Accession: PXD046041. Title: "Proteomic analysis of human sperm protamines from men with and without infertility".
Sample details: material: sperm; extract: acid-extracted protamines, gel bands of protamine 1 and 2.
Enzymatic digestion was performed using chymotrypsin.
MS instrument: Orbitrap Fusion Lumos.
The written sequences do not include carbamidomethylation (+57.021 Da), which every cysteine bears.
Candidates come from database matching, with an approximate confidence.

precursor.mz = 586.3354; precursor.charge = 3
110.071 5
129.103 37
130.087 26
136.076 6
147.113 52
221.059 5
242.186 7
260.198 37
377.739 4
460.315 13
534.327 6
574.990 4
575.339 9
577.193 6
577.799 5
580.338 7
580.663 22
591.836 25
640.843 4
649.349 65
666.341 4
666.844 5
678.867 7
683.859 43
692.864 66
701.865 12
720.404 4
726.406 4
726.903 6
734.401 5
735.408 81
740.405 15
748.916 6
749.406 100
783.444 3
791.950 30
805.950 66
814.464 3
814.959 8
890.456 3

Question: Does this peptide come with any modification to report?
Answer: Nope.

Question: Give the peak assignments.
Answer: {"y1": 147.113, "y2": 260.198, "y4": 460.315, "y5": 575.339, "y8": 890.456, "y14^2": 814.959, "b6^2": 377.739, "b9^2": 534.327, "b10^2": 591.836, "b11^2": 649.349, "b12^2": 692.864, "b13^2": 749.406, "b14^2": 805.950, "y1-H2O": 129.103, "y1-NH3": 130.087, "y2-H2O": 242.186, "b12-H2O^2": 683.859, "b13-H2O^2": 740.405, "precursor-H2O^3": 580.338, "precursor-NH3^3": 580.663}

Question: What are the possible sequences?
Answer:
* KRIARELAEDDSILK, 99%

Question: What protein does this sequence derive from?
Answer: ATP synthase F(0) complex subunit e, mitochondrial (ATP5ME, P56385), residues 55 to 69.

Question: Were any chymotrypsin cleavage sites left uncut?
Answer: The missed-cleavage count is 2, with no cut after L7 and L14.

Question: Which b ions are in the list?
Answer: b6, b9, b10, b11, b12, b13 and b14.

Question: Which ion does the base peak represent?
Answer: The ion at m/z 749.406 is b13^2, corresponding to the first 13 residues (KRIARELAEDDSI), charge 2+.